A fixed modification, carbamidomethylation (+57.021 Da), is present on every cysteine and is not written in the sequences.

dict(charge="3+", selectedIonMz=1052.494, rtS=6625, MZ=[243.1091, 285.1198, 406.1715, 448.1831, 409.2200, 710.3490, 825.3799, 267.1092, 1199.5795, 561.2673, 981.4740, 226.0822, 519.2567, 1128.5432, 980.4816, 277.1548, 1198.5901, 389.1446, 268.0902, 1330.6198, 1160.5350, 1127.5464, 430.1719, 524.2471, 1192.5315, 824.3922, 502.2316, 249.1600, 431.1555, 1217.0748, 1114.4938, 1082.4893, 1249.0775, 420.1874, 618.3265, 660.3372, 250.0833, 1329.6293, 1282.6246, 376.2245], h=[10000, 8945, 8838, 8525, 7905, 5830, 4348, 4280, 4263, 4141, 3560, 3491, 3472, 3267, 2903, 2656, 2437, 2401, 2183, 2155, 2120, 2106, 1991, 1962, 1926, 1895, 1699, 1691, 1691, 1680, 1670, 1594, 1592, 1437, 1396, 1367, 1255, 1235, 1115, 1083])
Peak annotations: y3 +SFR at 409.2200, y4 +D at 524.2471, y6 +SV at 710.3490, y7 +N at 824.3922, y9 +GV at 980.4816, y10 +F at 1127.5464, y11 +A at 1198.5901, y12 +M at 1329.6293, b2 +[+42.0106]-NQ at 285.1198, b3 +Y at 448.1831, b4 +L at 561.2673, b5 +V at 660.3372, b2-H2O at 267.1092, b2-NH3 at 268.0902, b3-H2O at 430.1719, b3-NH3 at 431.1555, a3 at 420.1874, YL-CO internal at 249.1600, YL internal at 277.1548, YLV internal at 376.2245
Peptide: [+42.0106]-NQYLVLGVGTNW[+15.9949]NGDHMAFGVNSVDSFR
P(correct): 0.20
Close rivals: [+42.0106]-NQYLVLGVGTNWNGDH[+15.9949]MAFGVNSVDSFR, probability 0.10; [+42.0106]-NQYLVLGVGTNWNGDHM[+15.9949]AFGVNSVDSFR, probability 0.05; another sequence or form, probability 0.65
Neutral mass: 3154.460 Da

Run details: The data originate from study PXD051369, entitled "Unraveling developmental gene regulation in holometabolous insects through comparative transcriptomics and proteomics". Sample organism: Bombyx mori. Experimental condition: material: whole animal; time: egg, freshly laid (white); stage: egg. Digestion enzyme: trypsin. Data were collected with HCD fragmentation on Orbitrap Exploris 480.